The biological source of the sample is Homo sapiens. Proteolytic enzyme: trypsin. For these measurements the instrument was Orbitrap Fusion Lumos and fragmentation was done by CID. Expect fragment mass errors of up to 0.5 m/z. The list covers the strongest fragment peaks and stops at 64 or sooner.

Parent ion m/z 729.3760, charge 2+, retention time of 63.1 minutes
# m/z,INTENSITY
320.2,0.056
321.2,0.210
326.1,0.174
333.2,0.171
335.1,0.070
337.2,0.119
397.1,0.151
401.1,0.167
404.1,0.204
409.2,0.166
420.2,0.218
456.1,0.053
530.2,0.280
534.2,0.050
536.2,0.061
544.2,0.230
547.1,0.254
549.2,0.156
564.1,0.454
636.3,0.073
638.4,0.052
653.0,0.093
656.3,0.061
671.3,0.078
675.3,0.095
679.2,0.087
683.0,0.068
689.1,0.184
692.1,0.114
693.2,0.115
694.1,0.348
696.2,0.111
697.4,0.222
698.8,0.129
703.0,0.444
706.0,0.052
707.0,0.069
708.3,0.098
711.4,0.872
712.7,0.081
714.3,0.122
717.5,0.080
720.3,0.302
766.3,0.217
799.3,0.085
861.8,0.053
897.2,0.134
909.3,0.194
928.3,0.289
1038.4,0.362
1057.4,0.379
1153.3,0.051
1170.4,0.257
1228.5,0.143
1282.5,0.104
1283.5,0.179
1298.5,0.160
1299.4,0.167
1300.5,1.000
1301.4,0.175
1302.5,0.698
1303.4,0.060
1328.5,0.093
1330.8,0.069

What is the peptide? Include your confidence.
[+304.2071]-DESYEELLR - high

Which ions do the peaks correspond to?
ion	m/z
b6	1057.4
y8	1038.4
prec-18^2+	720.3
b5	928.3
y4	530.2
b7	1170.4
b1	420.2
y7	909.3
b8	1283.5
y3	401.1
b2	549.2
b4	799.3
b3	636.3

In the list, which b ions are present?
b1, b2, b3, b4, b5, b6, b7 and b8.

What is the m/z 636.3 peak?
Peak at m/z 636.3, assigned b3: the first 3 residues (DES), charge 1+.